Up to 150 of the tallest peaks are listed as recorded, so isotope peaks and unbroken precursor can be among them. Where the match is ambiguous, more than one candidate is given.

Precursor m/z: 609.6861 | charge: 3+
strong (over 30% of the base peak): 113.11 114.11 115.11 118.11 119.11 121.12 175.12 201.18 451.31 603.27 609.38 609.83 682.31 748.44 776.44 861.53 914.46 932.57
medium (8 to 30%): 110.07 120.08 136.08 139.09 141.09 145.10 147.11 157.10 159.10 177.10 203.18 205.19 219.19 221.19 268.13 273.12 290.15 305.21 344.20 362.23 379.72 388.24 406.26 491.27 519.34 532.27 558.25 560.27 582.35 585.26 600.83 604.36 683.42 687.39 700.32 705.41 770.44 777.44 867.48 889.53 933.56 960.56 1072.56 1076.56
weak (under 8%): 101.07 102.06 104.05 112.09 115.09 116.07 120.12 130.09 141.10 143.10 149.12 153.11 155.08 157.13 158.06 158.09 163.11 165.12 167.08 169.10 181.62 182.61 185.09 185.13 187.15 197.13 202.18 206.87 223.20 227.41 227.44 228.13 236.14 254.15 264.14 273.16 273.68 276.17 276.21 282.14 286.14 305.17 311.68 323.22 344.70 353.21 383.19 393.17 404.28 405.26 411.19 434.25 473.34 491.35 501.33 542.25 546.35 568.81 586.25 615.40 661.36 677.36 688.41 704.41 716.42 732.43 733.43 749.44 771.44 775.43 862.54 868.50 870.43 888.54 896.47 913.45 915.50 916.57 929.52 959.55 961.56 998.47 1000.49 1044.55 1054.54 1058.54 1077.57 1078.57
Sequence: (itraq8)-E(cam)ITALAPSTMK(itraq8)
Match confidence: 90%
Elemental formula: C66[13C]14H139N19[15N]2O24S
Calculated monoisotopic mass: 1826.0433 Da
Explained intensity: 46%
Bonds covered: 9 of 10
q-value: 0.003
Observed mass: 1826.036 Da
Order not shown by the fragments: S8-T9
Assigned peaks: immonium M at 104.05; tag reporter at 113.11; tag reporter at 114.11; tag reporter at 115.11; tag reporter at 118.11; tag reporter at 119.11; tag reporter at 120.12; tag reporter at 121.12; tag ion at 305.21; y5++ at 434.25; y1 at 451.31; b1 at 491.27; y2 at 582.35; b2 at 604.36; b3-H2O at 687.39; b3 at 705.41; a4 at 748.44; a4 isotope at 749.44; y4 at 770.44; y4 isotope at 771.44; b4 at 776.44; b4 isotope at 777.44; a5 at 861.53; a5 isotope at 862.54; y5 at 867.48; b5 at 889.53; a6 at 932.57; a6 isotope at 933.56; b6 at 960.56; b6 isotope at 961.56

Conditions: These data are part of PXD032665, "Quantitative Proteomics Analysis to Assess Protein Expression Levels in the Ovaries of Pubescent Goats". Sample from Capra hircus. Digestion was done with trypsin. The experiment used Q Exactive HF as its mass spectrometer.